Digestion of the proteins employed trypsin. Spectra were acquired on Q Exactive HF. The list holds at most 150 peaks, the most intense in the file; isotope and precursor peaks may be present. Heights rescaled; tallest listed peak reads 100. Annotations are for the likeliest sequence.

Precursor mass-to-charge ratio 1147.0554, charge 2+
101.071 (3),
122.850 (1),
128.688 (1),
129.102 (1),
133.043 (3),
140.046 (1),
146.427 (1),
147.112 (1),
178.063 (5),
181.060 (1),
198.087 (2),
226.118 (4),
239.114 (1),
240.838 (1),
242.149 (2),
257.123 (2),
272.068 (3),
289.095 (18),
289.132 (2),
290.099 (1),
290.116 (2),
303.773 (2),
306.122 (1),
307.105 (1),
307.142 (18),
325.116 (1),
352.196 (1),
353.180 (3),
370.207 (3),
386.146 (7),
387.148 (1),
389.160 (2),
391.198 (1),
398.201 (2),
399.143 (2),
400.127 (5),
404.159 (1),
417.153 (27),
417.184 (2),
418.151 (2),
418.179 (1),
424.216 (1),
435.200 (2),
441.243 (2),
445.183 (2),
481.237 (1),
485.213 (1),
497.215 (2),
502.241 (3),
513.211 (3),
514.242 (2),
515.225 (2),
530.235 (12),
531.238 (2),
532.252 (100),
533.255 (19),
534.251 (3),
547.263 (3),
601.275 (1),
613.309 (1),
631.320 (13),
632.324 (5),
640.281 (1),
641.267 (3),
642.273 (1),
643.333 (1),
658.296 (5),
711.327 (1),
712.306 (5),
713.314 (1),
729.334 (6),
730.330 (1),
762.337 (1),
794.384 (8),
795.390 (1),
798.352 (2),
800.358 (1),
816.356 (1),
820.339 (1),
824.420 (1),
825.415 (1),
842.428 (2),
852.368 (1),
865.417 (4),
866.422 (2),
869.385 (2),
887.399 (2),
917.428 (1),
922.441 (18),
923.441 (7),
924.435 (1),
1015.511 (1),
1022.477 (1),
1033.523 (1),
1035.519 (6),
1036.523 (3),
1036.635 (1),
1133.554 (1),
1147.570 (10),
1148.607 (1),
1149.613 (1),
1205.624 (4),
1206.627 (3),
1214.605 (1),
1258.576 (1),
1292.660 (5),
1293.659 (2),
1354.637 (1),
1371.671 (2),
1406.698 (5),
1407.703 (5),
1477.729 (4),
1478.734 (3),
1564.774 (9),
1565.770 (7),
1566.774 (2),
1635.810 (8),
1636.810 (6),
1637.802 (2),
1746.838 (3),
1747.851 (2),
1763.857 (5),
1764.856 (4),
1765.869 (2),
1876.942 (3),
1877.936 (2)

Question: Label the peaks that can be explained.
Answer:
147.11 y1 +K
307.14 y2 +C(+57.02)
435.20 y3 +Q
532.25 y4 +P
631.32 y5 +V
794.38 y6 +Y
865.42 y7 +A
922.44 y8 +G
1035.52 y9 +I
1205.62 y11 +GL
1292.66 y12 +S
1406.70 y13 +N
1477.73 y14 +A
1564.77 y15 +S
1635.81 y16 +A
1763.86 y17 +Q
1876.94 y18 +L
289.10 b2 +C(+57.02)Q
417.15 b3 +Q
530.24 b4 +L
658.30 b5 +Q
729.33 b6 +A
816.36 b7 +S
887.40 b8 +A
1258.58 b12
1371.67 b13 +I
129.10 y1-18
289.13 y2-18
290.12 y2-17
418.18 y3-17
514.24 y4-18
515.23 y4-17
1746.84 y17-17
272.07 b2-17
399.14 b3-18
400.13 b3-17
513.21 b4-17
640.28 b5-18
641.27 b5-17
711.33 b6-18
712.31 b6-17
798.35 b7-18
869.39 b8-18
1354.64 b13-17
133.04 a1
389.16 a3
502.24 a4
226.12 internal-PQ
242.15 internal-QL
257.12 internal-QQ
370.21 internal-QQL
386.15 internal-PQC(+57.02)
391.20 internal-GAYV
441.24 internal-QLQA
485.21 internal-VPQC(+57.02)
101.07 imm Q
290.10 b2 iso1
387.15 internal-PQC(+57.02) iso1
531.24 b4 iso1
533.26 y4 iso1
632.32 y5 iso1
642.27 b5-17 iso1
713.31 b6-17 iso1
795.39 y6 iso1
866.42 y7 iso1
923.44 y8 iso1
1036.52 y9 iso1
1206.63 y11 iso1
1293.66 y12 iso1
1407.70 y13 iso1
1478.73 y14 iso1
1565.77 y15 iso1
1566.77 y15 iso2
1636.81 y16 iso1
1637.80 y16 iso2
1747.85 y17-17 iso1
1764.86 y17 iso1
1765.87 y17 iso2
1877.94 y18 iso1

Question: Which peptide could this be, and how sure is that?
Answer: C(+57.02)QQLQASANSGLIGAYVPQC(+57.02)K (0.99)

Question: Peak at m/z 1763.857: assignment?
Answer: The peak at m/z 1763.857 is assigned to y17, which represents the last 17 residues (QASANSGLIGAYVPQCK), charge 1+.

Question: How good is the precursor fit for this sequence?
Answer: Against the calculated m/z of 1147.0568, the error is -1.2 ppm.